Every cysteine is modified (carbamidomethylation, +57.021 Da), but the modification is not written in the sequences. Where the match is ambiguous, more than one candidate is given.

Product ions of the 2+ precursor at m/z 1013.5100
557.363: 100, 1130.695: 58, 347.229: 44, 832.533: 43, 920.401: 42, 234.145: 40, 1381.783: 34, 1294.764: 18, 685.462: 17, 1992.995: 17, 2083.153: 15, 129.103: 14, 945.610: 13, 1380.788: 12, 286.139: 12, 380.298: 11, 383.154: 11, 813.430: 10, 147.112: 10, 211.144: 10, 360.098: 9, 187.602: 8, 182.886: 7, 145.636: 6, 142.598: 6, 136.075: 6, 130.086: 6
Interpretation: DGIDDESYGQIFKPIISK selected as M+1
Confidence: 0.90
Chemical formula: C91H141N21O31
Calculated monoisotopic mass: 2024.0102 Da
Explained intensity: 74%
Backbone bonds with an ion: 10 of 17
Protein: Histone deacetylase 2 (HDAC2, Q92769)
Observed mass: 2025.005 Da (M+1 peak)
Assigned peaks: y1-H2O = 129.103 | y1-NH3 = 130.086 | Y immonium = 136.075 | y1 = 147.112 | PI internal = 211.144 | y2 = 234.145 | b3 = 286.139 | y3 = 347.229 | b4-H2O = 383.154 | y5 = 557.363 | y6 = 685.462 | y7 = 832.533 | y8 = 945.610 | y10 = 1130.695 | y12 = 1380.788 | y12 iso1 = 1381.783

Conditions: Source organism: Homo sapiens. Protein cleavage by trypsin. The peptide ions were fragmented by HCD.